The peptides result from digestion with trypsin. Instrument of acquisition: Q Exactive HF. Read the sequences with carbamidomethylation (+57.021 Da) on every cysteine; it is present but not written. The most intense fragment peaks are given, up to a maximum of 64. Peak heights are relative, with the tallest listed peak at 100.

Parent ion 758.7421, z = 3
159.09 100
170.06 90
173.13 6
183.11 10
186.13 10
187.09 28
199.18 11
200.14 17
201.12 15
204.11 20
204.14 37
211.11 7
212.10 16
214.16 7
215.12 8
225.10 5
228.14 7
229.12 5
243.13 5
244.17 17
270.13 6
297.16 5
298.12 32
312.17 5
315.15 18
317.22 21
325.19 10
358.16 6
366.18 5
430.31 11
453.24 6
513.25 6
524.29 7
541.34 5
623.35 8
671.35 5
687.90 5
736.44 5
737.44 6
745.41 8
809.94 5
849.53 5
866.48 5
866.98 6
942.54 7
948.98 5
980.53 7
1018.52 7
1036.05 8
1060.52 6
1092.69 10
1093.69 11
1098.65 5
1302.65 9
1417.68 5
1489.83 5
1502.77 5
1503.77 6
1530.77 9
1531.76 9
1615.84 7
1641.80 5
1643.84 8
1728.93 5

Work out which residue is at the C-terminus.
The residue is lysine (K).

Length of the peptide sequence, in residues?
Residues: 18.

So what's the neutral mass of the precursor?
It is 2273.204 Da, since (m/z − 1.00728) × 3 gives that value.

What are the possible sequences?
WQLDLEDLYRPTWQLLGK (99%)

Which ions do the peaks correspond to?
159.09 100 imm(W)
170.06 90 unknown
173.13 6 unknown
183.11 10 unknown
186.13 10 y2-H2O
187.09 28 unknown
199.18 11 unknown
200.14 17 unknown
201.12 15 unknown
204.11 20 unknown
204.14 37 y2
211.11 7 unknown
212.10 16 unknown
214.16 7 unknown
215.12 8 unknown
225.10 5 unknown
228.14 7 unknown
229.12 5 unknown
243.13 5 unknown
244.17 17 unknown
270.13 6 unknown
297.16 5 unknown
298.12 32 b2-NH3
312.17 5 unknown
315.15 18 b2
317.22 21 y3
325.19 10 unknown
358.16 6 internal DLE
366.18 5 unknown
430.31 11 y4
453.24 6 unknown
513.25 6 internal PTWQ
524.29 7 unknown
541.34 5 y5-NH3
623.35 8 unknown
671.35 5 unknown
687.90 5 y11++
736.44 5 unknown
737.44 6 unknown
745.41 8 y12++
809.94 5 y13++
849.53 5 unknown
866.48 5 y14++
866.98 6 y14++ 13C
942.54 7 y8
948.98 5 unknown
980.53 7 y16++
1018.52 7 unknown
1036.05 8 b16++
1060.52 6 unknown
1092.69 10 unknown
1093.69 11 unknown
1098.65 5 y9
1302.65 9 unknown
1417.68 5 unknown
1489.83 5 y12
1502.77 5 a12
1503.77 6 a12 13C
1530.77 9 b12
1531.76 9 b12 13C
1615.84 7 unknown
1641.80 5 unknown
1643.84 8 unknown
1728.93 5 unknown

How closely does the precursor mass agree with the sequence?
With a calculated m/z of 758.7354, the error comes to +8.8 ppm.

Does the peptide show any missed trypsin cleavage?
Count: 0.

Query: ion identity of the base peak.
The ion imm(W) accounts for m/z 159.09: the immonium ion of tryptophan.

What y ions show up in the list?
y2, y3, y4, y8, y9, y11, y12, y13, y14 and y16.